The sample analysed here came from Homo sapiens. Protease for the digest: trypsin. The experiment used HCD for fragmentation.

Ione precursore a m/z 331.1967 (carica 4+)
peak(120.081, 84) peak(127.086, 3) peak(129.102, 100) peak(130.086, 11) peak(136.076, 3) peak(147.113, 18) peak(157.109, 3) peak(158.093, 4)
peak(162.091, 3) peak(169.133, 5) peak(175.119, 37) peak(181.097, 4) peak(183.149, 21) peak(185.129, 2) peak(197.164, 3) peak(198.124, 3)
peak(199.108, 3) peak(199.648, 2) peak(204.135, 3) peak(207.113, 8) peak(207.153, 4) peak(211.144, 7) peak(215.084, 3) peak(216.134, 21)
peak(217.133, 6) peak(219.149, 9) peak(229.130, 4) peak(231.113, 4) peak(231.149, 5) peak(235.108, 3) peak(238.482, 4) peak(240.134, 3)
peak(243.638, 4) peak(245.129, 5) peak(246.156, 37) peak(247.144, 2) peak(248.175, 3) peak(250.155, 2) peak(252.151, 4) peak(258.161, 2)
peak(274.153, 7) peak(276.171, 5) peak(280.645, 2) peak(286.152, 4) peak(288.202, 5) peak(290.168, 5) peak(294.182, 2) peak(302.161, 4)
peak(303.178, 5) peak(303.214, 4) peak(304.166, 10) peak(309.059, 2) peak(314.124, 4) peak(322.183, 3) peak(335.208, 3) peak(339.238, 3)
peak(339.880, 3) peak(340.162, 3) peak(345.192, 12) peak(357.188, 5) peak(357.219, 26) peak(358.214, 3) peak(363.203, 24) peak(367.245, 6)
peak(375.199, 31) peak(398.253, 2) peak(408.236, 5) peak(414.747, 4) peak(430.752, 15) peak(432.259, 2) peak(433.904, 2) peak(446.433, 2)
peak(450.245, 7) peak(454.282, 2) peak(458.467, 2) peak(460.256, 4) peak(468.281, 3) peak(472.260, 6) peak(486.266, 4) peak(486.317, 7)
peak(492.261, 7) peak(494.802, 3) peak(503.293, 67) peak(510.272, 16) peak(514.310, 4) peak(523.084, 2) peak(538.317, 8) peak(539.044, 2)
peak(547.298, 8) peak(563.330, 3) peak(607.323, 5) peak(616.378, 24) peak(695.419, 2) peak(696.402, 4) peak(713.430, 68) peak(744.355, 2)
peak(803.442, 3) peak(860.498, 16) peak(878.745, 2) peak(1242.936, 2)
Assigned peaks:
175.119,y1 +R
246.156,y2 +A
375.199,y3 +E
503.293,y4 +K
252.151,y4++
616.378,y5 +I
713.430,y6 +P
357.219,y6++
238.482,y6+++
860.498,y7 +F
430.752,y7++
494.802,y8++ +K
538.317,y9++ +S
408.236,y10+++ +F
247.144,b2 +VF
157.109,y1-H2O
158.093,y1-NH3
357.188,y3-H2O
486.266,y4-NH3
243.638,y4-NH3++
695.419,y6-H2O
696.402,y6-NH3
219.149,a2
183.149,internal PI-CO
198.124,internal SK-H2O
207.113,internal FS-CO
211.144,internal PI
216.134,internal SK
217.133,internal FP-CO
235.108,internal FS
245.129,internal FP
248.175,internal KF-CO
276.171,internal KF
339.238,internal PIK
345.192,internal FSK-H2O
358.214,internal FPI
363.203,internal FSK
460.256,internal SKFP
468.281,internal PIKE
510.272,internal FSKF
120.081,Imm-F
Peptide: VFSKFPIKEAR
Confidence: 99%
Error: +1.7 ppm; Cleavages seen: 10 of 10; Protein: Receptor-type tyrosine-protein phosphatase C (PTPRC, P08575); Position in protein: 663-673; Measured neutral mass: 1320.758 Da